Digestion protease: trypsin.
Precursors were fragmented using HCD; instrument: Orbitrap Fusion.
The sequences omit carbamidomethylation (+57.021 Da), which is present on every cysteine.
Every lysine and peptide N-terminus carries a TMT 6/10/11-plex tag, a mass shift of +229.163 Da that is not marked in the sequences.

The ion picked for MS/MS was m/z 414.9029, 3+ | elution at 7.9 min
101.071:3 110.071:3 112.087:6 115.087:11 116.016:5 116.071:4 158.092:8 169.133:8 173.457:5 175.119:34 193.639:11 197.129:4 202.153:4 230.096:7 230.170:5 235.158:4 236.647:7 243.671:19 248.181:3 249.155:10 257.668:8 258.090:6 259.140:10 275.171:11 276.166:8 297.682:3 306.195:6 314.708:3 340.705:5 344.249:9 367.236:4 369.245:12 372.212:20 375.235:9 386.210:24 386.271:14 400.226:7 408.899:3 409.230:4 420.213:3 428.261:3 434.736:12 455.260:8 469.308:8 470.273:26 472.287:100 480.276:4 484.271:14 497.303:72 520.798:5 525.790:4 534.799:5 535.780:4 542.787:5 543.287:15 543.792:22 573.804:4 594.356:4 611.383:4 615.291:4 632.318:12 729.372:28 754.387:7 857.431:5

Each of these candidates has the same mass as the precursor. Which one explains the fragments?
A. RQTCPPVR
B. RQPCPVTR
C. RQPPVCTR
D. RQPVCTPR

Pick B, RQPCPVTR. Match counts for b and y ions: 7 for A, 17 for B, 12 for C and 10 for D.

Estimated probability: 0.99
Interpreted peaks:
mz,ion
101.07,imm Q
112.09,imm R-NH3
158.09,y1-NH3
169.13,internal-PV-CO
175.12,y1
193.64,b1++
197.13,internal-PV
230.10,internal-PC-CO
230.17,intact tag
236.65,y4++
249.16,b2-NH3++
257.67,b2++
258.09,internal-PC
259.14,y2-NH3
276.17,y2
297.68,b3-NH3++
306.20,b3++
375.24,y3
386.21,b4++
386.27,b1
408.90,prec-H2O+++
409.23,prec-NH3+++
420.21,y7-H2O++
434.74,b5++
455.26,y4-NH3
472.29,y4
484.27,b6++
497.30,b2-NH3
525.79,b7-H2O++
534.80,b7++
594.36,b3-NH3
611.38,b3
615.29,y5-NH3
632.32,y5
729.37,y6
754.39,b4-NH3
857.43,y7